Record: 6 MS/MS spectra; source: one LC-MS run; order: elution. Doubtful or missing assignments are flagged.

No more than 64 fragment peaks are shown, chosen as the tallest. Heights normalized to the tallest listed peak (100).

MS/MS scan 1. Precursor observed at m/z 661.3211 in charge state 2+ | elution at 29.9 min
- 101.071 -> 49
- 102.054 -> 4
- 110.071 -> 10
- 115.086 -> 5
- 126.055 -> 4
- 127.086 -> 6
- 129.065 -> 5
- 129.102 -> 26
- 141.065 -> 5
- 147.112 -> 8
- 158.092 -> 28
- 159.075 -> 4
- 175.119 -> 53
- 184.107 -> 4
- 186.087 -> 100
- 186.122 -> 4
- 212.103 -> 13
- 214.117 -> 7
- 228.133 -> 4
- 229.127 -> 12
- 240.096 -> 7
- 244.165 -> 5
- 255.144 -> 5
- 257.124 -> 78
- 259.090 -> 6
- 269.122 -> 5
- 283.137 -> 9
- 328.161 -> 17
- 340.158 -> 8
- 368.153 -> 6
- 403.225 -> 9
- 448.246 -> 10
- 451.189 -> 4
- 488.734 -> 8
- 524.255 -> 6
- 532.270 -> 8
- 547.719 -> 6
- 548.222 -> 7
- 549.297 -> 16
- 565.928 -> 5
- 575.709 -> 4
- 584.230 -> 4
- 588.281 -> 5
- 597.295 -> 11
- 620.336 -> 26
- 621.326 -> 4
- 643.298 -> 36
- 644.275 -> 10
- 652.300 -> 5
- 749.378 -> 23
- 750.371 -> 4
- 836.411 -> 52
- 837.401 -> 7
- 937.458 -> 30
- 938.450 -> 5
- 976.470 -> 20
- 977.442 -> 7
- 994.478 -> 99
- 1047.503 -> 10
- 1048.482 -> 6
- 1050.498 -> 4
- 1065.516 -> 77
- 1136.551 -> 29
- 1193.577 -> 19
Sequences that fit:
- [Carbamidomethyl]-AGAAGTSEATSSVR | 0.90
Molecular formula: C51H88N18O23
Cleavages seen: 10 of 13
Order not fixed by the main ion series: T10-V13
Fragment ions: 186.087 -> b2, 994.478 -> y10, 257.124 -> b3, 1065.516 -> y11, 175.119 -> y1, 836.411 -> y8, 101.071 -> a1, 937.458 -> y9, 1136.551 -> y12, 158.092 -> a2, 620.336 -> y6, 749.378 -> y7, 976.470 -> y10-H2O, 1193.577 -> y13, 328.161 -> b4, 549.297 -> y5, 229.127 -> a3, 597.295 -> y13^2, 1047.503 -> y11-H2O, 532.270 -> y5-NH3, 488.734 -> y10-H2O^2, 524.255 -> y11-H2O^2, 1048.482 -> y11-NH3, 588.281 -> y13-H2O^2, 129.065 -> b1, 141.065 -> internal GT-H2O, 159.075 -> internal GT, 102.054 -> imm(E)

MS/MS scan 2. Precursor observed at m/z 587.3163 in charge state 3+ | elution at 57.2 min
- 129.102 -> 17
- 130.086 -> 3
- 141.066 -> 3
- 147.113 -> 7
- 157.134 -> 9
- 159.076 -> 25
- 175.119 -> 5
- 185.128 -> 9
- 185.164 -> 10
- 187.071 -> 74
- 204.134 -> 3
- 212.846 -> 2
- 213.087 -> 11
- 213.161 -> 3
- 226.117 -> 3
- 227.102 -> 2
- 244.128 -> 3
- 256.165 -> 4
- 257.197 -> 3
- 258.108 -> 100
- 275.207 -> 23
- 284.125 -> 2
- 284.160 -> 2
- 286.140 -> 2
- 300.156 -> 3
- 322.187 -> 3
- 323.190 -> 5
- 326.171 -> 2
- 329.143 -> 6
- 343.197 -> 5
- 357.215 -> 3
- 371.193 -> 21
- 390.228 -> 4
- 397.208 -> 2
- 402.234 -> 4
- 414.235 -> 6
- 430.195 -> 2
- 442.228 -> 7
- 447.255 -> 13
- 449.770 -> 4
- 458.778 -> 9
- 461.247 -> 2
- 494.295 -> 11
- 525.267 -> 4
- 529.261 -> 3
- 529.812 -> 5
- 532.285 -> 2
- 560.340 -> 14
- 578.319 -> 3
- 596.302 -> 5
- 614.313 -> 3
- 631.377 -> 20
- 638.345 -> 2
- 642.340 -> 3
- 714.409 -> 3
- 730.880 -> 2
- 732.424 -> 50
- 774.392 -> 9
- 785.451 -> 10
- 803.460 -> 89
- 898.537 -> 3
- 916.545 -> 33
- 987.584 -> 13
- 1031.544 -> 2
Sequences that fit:
- VLSGEDKSNIK[Carbamidomethyl]AAWGK | 0.25
- VLSGEDK[Carbamidomethyl]SNIKAAWGK | 0.05
The fragments leave the site open.
Fragment ions under the best match: 129.102 -> y1-H2O, 185.164 -> a2, 774.392 -> y14^2, 147.113 -> y1, 204.134 -> y2, 130.086 -> y1-NH3, 213.161 -> b2, 357.215 -> b4, 730.880 -> y13^2, 1031.544 -> y9, 532.285 -> y5, 461.247 -> y4

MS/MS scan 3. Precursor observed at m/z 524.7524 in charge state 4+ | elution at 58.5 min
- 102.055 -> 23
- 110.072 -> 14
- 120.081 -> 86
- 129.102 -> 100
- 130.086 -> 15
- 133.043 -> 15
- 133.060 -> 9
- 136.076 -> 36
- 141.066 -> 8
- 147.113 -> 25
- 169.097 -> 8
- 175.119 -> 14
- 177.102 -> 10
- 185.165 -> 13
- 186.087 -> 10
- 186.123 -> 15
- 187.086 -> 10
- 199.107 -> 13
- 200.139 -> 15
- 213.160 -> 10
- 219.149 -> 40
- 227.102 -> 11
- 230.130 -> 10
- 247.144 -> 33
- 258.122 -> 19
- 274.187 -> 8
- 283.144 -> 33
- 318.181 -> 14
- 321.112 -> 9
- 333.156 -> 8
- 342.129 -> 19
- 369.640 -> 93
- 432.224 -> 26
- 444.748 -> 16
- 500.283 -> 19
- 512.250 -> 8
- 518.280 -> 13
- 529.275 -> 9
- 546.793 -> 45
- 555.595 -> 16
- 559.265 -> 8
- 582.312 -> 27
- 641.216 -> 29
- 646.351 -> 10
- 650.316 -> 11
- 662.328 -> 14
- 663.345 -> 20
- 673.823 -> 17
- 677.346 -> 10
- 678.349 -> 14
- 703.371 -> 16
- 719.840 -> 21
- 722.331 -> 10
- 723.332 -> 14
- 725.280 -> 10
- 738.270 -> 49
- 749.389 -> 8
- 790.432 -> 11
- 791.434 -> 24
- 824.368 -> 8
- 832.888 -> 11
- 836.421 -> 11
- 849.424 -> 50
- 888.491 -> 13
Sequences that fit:
- VFANPEDC[Carbamidomethyl]AGFGKGENAK[Carbamidomethyl]K | 0.65
- VFANPEDC[Carbamidomethyl]AGFGKGE[Carbamidomethyl]NAKK | 0.05
The fragments leave the site open.
Fragment ions under the best match: 129.102 -> y1-H2O, 120.081 -> imm(F), 546.793 -> y10^2, 219.149 -> a2, 247.144 -> b2, 582.312 -> y11^2, 432.224 -> b4, 147.113 -> y1, 102.055 -> imm(E), 719.840 -> y13^2, 500.283 -> y4-NH3, 342.129 -> internal PED, 555.595 -> y15^3, 444.748 -> y8^2, 703.371 -> y6, 133.043 -> imm(C(cam)), 130.086 -> y1-NH3, 662.328 -> y12^2, 318.181 -> b3, 888.491 -> y8, 518.280 -> y9^2, 832.888 -> y15^2, 646.351 -> y5, 529.275 -> b5, 512.250 -> b5-NH3, 333.156 -> internal FAN, 824.368 -> y15-NH3^2

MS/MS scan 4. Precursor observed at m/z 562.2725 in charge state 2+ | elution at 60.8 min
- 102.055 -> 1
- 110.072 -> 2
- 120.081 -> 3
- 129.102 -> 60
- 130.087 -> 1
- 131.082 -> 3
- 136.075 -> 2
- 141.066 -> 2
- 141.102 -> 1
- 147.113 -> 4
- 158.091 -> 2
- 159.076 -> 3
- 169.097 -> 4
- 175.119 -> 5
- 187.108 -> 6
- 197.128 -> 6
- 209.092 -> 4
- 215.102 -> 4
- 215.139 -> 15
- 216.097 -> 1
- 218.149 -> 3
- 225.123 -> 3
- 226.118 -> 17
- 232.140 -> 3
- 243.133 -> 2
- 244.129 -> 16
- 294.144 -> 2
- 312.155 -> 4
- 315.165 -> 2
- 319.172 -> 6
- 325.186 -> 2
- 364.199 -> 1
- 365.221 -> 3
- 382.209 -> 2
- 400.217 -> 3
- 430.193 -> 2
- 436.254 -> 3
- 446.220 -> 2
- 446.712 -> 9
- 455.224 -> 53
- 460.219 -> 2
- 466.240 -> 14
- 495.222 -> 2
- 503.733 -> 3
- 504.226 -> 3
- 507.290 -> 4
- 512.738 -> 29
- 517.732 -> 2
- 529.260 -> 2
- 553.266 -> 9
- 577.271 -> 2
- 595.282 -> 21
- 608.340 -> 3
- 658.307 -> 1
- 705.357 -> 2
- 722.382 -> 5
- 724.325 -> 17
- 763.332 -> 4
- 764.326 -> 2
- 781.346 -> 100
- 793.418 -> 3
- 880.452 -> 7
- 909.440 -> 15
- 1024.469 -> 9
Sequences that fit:
- VDKGEEFSGR | 0.99
Molecular formula: C47H74N14O18
Cleavages seen: 9 of 9
Order not fixed by the main ion series: none
Fragment ions: 781.346 -> y7, 455.224 -> y8^2, 512.738 -> y9^2, 595.282 -> y5, 724.325 -> y6, 244.129 -> internal DK, 909.440 -> y8, 466.240 -> y4, 1024.469 -> y9, 553.266 -> precursor-H2O^2, 319.172 -> y3, 187.108 -> a2, 175.119 -> y1, 215.102 -> b2, 763.332 -> y7-H2O, 503.733 -> y9-H2O^2, 120.081 -> imm(F), 232.140 -> y2, 504.226 -> y9-NH3^2, 400.217 -> b4, 446.220 -> y8-H2O^2, 529.260 -> b5, 764.326 -> y7-NH3, 158.091 -> y1-NH3, 325.186 -> b3-H2O, 577.271 -> y5-H2O, 382.209 -> b4-H2O, 430.193 -> internal DKGE, 315.165 -> internal KGE, 102.055 -> imm(E), 658.307 -> b6

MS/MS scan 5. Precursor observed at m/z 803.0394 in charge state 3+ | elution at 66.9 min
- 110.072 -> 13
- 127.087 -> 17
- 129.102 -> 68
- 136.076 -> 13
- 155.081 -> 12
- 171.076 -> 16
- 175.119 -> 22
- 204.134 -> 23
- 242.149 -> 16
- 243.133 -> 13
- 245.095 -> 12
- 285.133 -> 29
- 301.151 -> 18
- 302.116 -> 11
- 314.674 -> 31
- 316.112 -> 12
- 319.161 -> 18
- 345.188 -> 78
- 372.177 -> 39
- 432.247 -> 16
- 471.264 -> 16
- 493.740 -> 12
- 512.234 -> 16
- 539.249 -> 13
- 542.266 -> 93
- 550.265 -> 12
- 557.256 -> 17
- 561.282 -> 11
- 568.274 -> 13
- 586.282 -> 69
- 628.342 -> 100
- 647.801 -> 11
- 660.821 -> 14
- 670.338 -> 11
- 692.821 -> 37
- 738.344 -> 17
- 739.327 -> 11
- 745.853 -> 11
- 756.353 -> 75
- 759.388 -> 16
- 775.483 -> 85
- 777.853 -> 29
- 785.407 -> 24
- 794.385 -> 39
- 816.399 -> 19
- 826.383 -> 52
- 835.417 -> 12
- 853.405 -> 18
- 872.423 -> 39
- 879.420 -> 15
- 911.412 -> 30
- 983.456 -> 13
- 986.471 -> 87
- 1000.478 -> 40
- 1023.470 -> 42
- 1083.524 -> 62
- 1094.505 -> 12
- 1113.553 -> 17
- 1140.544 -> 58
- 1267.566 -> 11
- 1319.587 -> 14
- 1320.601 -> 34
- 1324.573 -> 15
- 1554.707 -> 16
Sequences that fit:
- DGIKGDP[Oxidation]GPP[Oxidation]GPM[Oxidation]GPP[Oxidation]GGMP[Oxidation]GLP[Oxidation]GR | 0.45
- DGIKGDP[Oxidation]GPP[Oxidation]GP[Oxidation]MGPP[Oxidation]GGMP[Oxidation]GLP[Oxidation]GR | 0.30
The fragments leave the site open.
Fragment ions under the best match: 628.342 -> y6, 542.266 -> y11^2, 986.471 -> y10, 345.188 -> y3, 756.353 -> b8, 586.282 -> b6, 1083.524 -> y11, 1140.544 -> y12, 826.383 -> y17^2, 1023.470 -> b11, 794.385 -> y17-CH4SO^2, 692.821 -> y14^2, 314.674 -> y6^2, 911.412 -> y19^2, 777.853 -> y16^2, 285.133 -> b6-NH3^2, 175.119 -> y1, 816.399 -> y8, 301.151 -> internal KGD, 853.405 -> b9, 738.344 -> b8-H2O, 127.087 -> internal GP-CO, 512.234 -> b11^2, 1554.707 -> y16, 759.388 -> y7, 171.076 -> internal P[Oxidation]G, 1324.573 -> b14, 879.420 -> y19-CH4SO^2, 660.821 -> y14-CH4SO^2, 568.274 -> b6-H2O, 155.081 -> internal GP, 245.095 -> internal PM[Oxidation], 493.740 -> y10^2, 302.116 -> internal GPM[Oxidation], 739.327 -> b8-NH3, 1267.566 -> b13, 745.853 -> y16-CH4SO^2

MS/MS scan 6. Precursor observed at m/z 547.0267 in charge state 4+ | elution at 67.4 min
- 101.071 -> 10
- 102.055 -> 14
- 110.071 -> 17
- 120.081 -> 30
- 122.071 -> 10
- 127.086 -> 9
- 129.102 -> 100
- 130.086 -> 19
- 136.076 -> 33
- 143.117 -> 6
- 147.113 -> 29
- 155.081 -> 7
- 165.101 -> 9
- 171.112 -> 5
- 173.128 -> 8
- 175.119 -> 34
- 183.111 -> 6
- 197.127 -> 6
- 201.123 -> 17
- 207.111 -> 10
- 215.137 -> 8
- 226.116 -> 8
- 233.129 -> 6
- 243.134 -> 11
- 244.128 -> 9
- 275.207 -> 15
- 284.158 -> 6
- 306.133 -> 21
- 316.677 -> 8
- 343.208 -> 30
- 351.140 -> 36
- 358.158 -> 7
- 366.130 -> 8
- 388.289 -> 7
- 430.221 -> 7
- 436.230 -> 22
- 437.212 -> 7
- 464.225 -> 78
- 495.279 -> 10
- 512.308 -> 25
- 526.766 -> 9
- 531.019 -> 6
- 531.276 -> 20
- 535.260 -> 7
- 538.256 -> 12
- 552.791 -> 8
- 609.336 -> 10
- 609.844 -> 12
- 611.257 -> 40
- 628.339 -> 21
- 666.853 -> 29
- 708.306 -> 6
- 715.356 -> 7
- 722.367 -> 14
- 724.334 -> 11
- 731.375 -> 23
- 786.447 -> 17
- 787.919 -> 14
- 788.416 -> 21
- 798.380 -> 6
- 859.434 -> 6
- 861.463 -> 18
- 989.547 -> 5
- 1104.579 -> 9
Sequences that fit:
- [Formyl]-HSNLMLEDLDKSQEEIKK | 0.65
- HS[Formyl]NLMLEDLDKSQEEIKK | 0.05
The fragments leave the site open.
Fragment ions under the best match: 129.102 -> y1-H2O, 611.257 -> b5, 666.853 -> y11^2, 147.113 -> y1, 731.375 -> y12^2, 788.416 -> y13^2+i, 306.133 -> b5^2, 130.086 -> y1-NH3, 861.463 -> y7, 110.071 -> imm(H), 275.207 -> y2, 722.367 -> y12-H2O^2, 787.919 -> y13^2, 102.055 -> imm(E), 724.334 -> b6, 495.279 -> y8^2, 609.336 -> y10^2, 101.071 -> imm(Q), 1104.579 -> y9, 552.791 -> y9^2, 358.158 -> internal LED, 388.289 -> y3, 989.547 -> y8

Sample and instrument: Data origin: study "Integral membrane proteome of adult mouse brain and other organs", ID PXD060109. The sample analysed here came from Mus musculus. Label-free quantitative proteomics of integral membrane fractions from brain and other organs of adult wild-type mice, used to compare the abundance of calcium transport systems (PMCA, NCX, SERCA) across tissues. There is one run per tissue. Sample details: genotype: wild type; material: lung; extract: integral membrane fraction (carbonate-extracted); time: adult. Protein digestion was performed with trypsin.